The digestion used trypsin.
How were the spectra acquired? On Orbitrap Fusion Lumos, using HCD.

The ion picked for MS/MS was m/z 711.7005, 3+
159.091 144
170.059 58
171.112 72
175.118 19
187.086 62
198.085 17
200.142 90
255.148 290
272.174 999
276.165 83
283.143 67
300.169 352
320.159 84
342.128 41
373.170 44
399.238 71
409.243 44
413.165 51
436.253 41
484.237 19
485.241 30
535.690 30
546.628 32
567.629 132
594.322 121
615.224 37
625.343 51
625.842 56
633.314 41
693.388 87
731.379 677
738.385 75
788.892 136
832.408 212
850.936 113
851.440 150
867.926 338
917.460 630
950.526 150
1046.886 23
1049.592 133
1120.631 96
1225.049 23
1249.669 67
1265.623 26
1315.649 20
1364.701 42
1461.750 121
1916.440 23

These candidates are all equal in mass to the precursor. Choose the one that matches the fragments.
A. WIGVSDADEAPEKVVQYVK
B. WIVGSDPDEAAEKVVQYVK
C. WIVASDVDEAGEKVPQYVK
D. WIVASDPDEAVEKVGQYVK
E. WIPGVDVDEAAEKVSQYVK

Option D, WIVASDPDEAVEKVGQYVK.

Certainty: confident, 99%
Ions assigned: 272.174 a2; 731.379 y13^2; 917.460 y17^2; 300.169 b2; 867.926 y16^2; 832.408 y15^2; 950.526 y8; 159.091 imm(W); 788.892 y14^2; 1049.592 y9; 1461.750 y13; 594.322 y5; 1120.631 y10; 693.388 y6; 171.112 internal VA; 399.238 b3; 1249.669 y11; 625.842 y11^2 isotope; 625.343 y11^2; 413.165 internal PDEA; 373.170 internal VASD; 409.243 y3; 1364.701 y12; 342.128 internal PDE